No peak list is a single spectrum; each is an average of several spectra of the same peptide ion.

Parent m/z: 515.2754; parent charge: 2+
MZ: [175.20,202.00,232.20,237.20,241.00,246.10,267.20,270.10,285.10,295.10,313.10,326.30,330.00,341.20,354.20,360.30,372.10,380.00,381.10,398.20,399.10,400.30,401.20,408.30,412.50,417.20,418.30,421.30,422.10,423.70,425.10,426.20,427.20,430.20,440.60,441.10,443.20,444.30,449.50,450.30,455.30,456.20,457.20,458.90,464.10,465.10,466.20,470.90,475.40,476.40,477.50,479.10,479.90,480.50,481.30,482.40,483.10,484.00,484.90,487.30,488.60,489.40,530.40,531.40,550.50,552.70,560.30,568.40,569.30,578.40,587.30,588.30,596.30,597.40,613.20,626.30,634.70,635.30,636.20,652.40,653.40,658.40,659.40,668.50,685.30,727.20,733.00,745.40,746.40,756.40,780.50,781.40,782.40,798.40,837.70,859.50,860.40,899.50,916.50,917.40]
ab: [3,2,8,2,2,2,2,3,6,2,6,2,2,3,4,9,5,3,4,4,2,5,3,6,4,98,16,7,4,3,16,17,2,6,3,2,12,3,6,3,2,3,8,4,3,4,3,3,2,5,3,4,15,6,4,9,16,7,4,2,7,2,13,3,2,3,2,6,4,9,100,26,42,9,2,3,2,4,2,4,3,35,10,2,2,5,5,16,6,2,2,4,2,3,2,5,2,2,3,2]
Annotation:
- y1, 175.20
- y2, 232.20
- b3-H2O, 267.20
- b3, 285.10
- b4-H2O, 354.20
- y3, 360.30
- b4, 372.10
- y4, 417.20
- y4 M+1, 418.30
- b5-NH3, 426.20
- b5-NH3 M+1, 427.20
- b5, 443.20
- b5 M+1, 444.30
- y5, 530.40
- y5 M+1, 531.40
- y6, 587.30
- y6 M+1, 588.30
- b7-NH3, 596.30
- b7-NH3 M+1, 597.40
- b8-H2O, 652.40
- y7, 658.40
- y7 M+1, 659.40
- y8, 745.40
- y8 M+1, 746.40
- b9-H2O, 780.50
- b9-NH3, 781.40
- b9-NH3 M+1, 782.40
- b9, 798.40
- y9, 859.50
- y9 M+1, 860.40
- y10, 916.50
- y10 M+1, 917.40
Matches:
1. LGNSAGIGQGR (confidence 99%)
Modifications: none; Calculated mass: 1028.5363 Da; Matched intensity: 62%; Cleavages seen: 10 of 10; Protein match: Phenylalanine--tRNA ligase alpha subunit (frs2, O42870); Species: Schizosaccharomyces pombe; Residues whose order the peaks leave open: none

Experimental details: Source species: Schizosaccharomyces pombe. The peptide ions were fragmented by CID. MS2 resolution: low (0.5 m/z tolerance).